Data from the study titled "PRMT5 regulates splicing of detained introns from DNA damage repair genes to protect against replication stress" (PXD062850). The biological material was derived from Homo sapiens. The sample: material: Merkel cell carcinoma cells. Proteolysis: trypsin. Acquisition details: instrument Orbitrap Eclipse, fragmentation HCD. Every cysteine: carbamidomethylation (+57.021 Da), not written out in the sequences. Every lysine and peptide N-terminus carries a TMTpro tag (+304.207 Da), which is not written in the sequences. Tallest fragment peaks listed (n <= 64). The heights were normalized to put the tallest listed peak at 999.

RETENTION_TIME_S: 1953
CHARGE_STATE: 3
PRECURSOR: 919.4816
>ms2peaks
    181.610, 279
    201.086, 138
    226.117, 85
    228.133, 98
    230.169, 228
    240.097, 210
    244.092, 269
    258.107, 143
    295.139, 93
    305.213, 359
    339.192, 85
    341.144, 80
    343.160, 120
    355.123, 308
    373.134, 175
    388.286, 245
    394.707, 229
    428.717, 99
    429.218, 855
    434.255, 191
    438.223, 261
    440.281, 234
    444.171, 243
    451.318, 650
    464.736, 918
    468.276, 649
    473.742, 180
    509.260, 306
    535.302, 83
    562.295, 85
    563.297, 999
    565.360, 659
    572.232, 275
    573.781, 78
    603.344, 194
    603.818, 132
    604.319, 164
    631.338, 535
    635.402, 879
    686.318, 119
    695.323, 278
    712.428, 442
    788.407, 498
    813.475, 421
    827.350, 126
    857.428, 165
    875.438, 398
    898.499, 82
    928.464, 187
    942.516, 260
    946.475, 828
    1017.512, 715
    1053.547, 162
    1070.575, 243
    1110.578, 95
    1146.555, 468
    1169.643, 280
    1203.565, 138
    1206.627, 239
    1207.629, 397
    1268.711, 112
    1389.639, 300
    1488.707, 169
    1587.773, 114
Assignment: EEPQSAAEQDVVVQETFNK (99%)
Chemical formula: C107[13C]14H192N26[15N]4O42; Explained intensity: 55%; Backbone bonds with an ion: 16 of 18; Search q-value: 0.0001; Species: Homo sapiens; Precursor neutral mass: 2755.423 Da
Identified fragments: 451.318 y1+, 565.360 y2+, 712.428 y3+, 813.475 y4+, 942.516 y5+, 1070.575 y6+, 1169.643 y7+, 1268.711 y8+, 434.255 b1+, 563.297 b2+, 788.407 b4+, 875.438 b5+, 946.475 b6+, 1017.512 b7+, 1146.555 b8+, 1389.639 b10+, 1488.707 b11+, 1587.773 b12+, 1053.547 y6-NH3+, 857.428 b5-H2O+, 928.464 b6-H2O+, 535.302 a2+, 201.086 internal-AE, 226.117 internal-PQ, 228.133 internal-VQ, 240.097 internal-EQ-H2O, 244.092 internal-QD, 258.107 internal-EQ, 343.160 internal-QDV, 355.123 internal-EQD-H2O, 373.134 internal-EQD, 444.171 internal-AEQD, 305.213 tag ion